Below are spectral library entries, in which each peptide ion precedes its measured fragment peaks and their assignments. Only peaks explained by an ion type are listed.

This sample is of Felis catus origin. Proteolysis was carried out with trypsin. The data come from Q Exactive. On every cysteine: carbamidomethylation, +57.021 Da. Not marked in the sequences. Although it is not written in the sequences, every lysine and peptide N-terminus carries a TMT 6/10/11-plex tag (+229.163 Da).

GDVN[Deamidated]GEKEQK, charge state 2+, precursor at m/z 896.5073
230.171 999 cleaved tag
376.278 305 y1
402.220 473 b2
504.341 96 y2
588.852 598 y6 2+
616.311 795 b4
646.378 154 y7 2+
887.993 136 prec-NH3 2+
1176.707 357 y6
1390.818 134 y8
Estimated confidence: 99%

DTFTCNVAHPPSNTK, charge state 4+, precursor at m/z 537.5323
110.072 999 imm(H)
120.081 743 imm(F)
133.043 453 imm(C(cam))
181.108 93 AH-CO internal
209.104 139 AH internal
230.171 653 cleaved tag
235.119 76 HP internal
275.081 73 CN internal
308.172 66 VAH internal
345.197 276 b1
376.276 373 y1
388.229 104 y5 2+
418.250 153 a2
427.750 94 y6-H2O 2+
436.756 636 y6 2+
446.246 600 b2
477.324 153 y2
565.320 171 a3
575.305 65 b3-H2O
591.366 82 y3
593.313 440 b3
676.351 191 b4-H2O
678.401 128 y4
694.362 145 b4
775.453 233 y5
872.504 478 y6
Estimated confidence: 99%